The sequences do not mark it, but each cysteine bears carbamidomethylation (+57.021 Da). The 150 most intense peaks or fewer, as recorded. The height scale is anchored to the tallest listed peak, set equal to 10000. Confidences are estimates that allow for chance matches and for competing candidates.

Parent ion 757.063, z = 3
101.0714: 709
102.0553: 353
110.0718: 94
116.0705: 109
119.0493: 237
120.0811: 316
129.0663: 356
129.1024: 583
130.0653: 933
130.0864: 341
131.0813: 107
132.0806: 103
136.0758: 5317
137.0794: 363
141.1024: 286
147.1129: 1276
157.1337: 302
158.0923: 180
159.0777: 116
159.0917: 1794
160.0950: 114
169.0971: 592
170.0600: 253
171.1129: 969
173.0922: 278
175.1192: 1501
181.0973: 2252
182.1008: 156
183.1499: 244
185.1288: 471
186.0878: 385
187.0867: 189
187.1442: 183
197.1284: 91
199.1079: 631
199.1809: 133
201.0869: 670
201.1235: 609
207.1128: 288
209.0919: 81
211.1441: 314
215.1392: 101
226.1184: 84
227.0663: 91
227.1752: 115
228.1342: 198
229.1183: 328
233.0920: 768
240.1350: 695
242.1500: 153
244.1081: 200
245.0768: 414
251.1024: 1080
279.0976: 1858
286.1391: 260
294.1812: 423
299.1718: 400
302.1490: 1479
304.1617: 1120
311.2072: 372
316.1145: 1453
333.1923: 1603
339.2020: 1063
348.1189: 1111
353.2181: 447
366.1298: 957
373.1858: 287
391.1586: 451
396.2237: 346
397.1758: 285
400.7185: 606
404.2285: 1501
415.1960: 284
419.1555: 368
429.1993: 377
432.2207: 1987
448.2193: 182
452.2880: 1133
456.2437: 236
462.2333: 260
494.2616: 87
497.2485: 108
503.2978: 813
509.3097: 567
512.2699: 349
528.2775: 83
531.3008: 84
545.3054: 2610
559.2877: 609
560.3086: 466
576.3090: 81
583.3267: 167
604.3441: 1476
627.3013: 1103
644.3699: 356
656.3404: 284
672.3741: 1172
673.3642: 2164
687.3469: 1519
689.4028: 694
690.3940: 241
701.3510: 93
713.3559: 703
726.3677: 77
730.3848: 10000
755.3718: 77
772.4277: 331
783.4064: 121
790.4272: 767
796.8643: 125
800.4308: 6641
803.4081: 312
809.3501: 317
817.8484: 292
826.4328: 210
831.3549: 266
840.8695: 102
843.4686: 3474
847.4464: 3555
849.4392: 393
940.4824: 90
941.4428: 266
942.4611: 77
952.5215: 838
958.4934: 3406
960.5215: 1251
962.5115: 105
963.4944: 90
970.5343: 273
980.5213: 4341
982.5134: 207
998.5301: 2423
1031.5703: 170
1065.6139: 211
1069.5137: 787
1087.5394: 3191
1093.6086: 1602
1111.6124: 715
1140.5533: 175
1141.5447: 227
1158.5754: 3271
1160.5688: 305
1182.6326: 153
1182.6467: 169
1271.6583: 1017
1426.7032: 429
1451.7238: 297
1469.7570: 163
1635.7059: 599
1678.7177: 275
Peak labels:
730.3848	y6
800.4308	b8
136.0758	Y immonium
980.5213	b10-H2O
843.4686	y7
958.4934	y8
1158.5754	y10
1087.5394	y9
545.3054	y4
998.5301	b10
181.0973	internal-PT-H2O
673.3642	y5
432.2207	y3
1093.6086	b11-H2O
175.1192	y1
316.1145	internal-AED
672.3741	b7
452.2880	b5
304.1617	y2
627.3013	internal-PTLAED
339.2020	internal-PAAV
1271.6583	y11
171.1129	internal-AV
1111.6124	b11
101.0714	Q immonium
713.3559	y6-NH3
240.1350	internal-PAA
201.0869	internal-AE
199.1079	internal-PT
201.1235	internal-DL-CO
559.2877	internal-PAAVGY
169.0971	internal-PA
509.3097	b6
185.1288	internal-LA
353.2181	b4
245.0768	internal-ED
299.1718	internal-LGQ
186.0878	internal-GQ
429.1993	internal-LAED
137.0794	Y immonium isotope
102.0553	E immonium
512.2699	internal-PTLAE
396.2237	internal-PAAVG
229.1183	internal-DL
211.1441	b2
157.1337	internal-LA-CO
141.1024	internal-PA-CO
415.1960	y3-NH3
656.3404	y5-NH3
173.0922	internal-AE-CO
970.5343	a10
286.1391	internal-DLG
183.1499	a2
1141.5447	y10-NH3
228.1342	internal-AVG
187.1442	internal-TL-CO
448.2193	internal-VGYQ
158.0923	y1-NH3
1182.6467	b12
1469.7570	y13
182.1008	internal-PT-H2O isotope
242.1500	internal-QL
783.4064	b8-NH3
215.1392	internal-TL
197.1284	internal-TL-H2O
227.0663	internal-ED-H2O
940.4824	y8-H2O
226.1184	internal-QP
528.2775	y4-NH3
Plausible peptides: {"IPAAVGYQPTLAEDLGQLQER": 0.99}
Formula: C100H161N27O33
Theoretical neutral mass: 2268.1750 Da
Matched intensity: 66%
Bond coverage: 17 of 20
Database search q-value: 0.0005
Protein: ATP synthase subunit beta, mitochondrial (Tb427.03.1380, Q9GPE9)
Position in protein: 301-321
Organism: Trypanosoma brucei

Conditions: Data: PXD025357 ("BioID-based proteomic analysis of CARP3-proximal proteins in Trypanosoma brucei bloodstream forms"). Organism: Trypanosoma brucei. Experimental condition: material: cells; time: bloodstream form. Protease used: trypsin. Instrument: Q Exactive. Fragment peaks have been charge-reduced to 1+ wherever their charge could be determined.